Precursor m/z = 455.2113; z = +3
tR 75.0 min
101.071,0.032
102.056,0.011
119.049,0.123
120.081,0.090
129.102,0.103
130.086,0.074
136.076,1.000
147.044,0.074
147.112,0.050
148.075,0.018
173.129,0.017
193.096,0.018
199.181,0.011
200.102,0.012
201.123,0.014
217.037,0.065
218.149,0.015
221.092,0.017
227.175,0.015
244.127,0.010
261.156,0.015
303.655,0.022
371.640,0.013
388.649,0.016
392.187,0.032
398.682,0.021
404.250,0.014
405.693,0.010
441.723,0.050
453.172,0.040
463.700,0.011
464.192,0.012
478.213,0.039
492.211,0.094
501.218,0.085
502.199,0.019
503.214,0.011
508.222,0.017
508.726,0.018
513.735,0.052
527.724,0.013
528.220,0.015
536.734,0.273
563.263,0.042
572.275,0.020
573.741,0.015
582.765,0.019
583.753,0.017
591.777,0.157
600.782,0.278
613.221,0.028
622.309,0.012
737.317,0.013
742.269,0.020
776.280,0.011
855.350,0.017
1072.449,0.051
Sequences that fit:
1. YGGAFLEELQAK and a calcium ion in place of two protons (+37.947 Da), position not fixed by the fragments [40%]
Precursor neutral mass: 1362.612 Da
Annotation:
immonium Q 101.07
immonium E 102.06
immonium F 120.08
y1-H2O 129.10
y1-NH3 130.09
immonium Y 136.08
y1 147.11
a2 193.10
int(QA) 200.10
y2-NH3 201.12
y2 218.15
b2 221.09
y10-H2O++ 563.26
y10++ 572.28
y11-H2O++ 591.78
y11++ 600.78
y6-H2O 737.32

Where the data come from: The origin of the sample is Streptococcus mutans serotype C. The sample: material: cytoplasmic membrane; medium: Terleckyj defined medium; genotype: wild type. For digestion, trypsin was used. Spectrometer: Q Exactive HF.